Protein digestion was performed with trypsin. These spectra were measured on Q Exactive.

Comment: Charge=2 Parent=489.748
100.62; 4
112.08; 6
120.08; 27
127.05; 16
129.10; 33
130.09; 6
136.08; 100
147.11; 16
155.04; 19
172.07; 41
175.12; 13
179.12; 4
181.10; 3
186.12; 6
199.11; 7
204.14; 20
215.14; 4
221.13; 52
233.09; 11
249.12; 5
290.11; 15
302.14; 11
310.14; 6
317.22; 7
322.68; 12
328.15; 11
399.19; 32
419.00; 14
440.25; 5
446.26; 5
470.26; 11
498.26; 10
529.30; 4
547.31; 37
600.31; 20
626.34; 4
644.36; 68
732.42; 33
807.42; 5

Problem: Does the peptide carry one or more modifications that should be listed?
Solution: None.

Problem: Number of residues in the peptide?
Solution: Its length is 9 residues.

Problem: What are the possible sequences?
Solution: GNYPTEAVK, high, 99%

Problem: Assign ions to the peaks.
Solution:
  147.11 y1
  317.22 y3
  446.26 y4
  547.31 y5
  644.36 y6
  322.68 y6++
  807.42 y7
  172.07 b2
  129.10 y1-H2O
  130.09 y1-NH3
  529.30 y5-H2O
  155.04 b2-NH3
  181.10 internal-PT-H2O
  199.11 internal-PT
  302.14 internal-TEA
  310.14 internal-PTE-H2O
  328.15 internal-PTE
  399.19 internal-PTEA
  498.26 internal-PTEAV
  136.08 immonium Y